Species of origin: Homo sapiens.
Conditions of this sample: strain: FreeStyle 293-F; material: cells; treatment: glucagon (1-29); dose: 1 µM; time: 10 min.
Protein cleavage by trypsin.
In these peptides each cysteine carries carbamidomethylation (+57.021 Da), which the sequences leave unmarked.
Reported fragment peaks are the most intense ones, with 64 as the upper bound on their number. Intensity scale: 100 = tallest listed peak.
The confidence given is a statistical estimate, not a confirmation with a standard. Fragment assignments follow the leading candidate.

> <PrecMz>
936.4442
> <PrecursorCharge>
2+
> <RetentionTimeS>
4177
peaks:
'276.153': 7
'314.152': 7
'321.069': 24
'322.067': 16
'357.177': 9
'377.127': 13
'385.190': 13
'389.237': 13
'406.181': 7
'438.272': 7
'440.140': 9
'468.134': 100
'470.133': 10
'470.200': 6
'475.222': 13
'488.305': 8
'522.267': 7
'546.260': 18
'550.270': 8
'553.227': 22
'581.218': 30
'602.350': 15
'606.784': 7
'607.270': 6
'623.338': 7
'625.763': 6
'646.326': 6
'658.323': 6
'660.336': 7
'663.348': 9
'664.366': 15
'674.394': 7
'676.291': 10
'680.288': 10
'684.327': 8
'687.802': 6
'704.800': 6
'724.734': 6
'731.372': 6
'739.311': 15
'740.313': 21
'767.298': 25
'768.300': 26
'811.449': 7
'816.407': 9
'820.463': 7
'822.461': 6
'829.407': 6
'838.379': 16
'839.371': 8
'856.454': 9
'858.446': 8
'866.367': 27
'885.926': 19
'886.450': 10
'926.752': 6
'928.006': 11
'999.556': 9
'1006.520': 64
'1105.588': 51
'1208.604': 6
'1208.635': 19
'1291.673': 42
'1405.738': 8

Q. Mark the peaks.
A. {"y2": 276.153, "y3": 389.237, "y4": 488.305, "y5": 602.350, "y7": 820.463, "y9": 1006.520, "y10": 1105.588, "y11": 1291.673, "y11^2": 646.326, "b2": 321.069, "b3": 468.134, "b4": 581.218, "b5": 767.298, "b6": 866.367, "a3": 440.140, "a4": 553.227, "internal CFLW": 607.270}

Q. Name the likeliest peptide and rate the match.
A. CCFLWVGEFANVIEK
Confidence in the match: very high

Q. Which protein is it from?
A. Supervillin (SVIL, O95425), residues 1479 to 1493.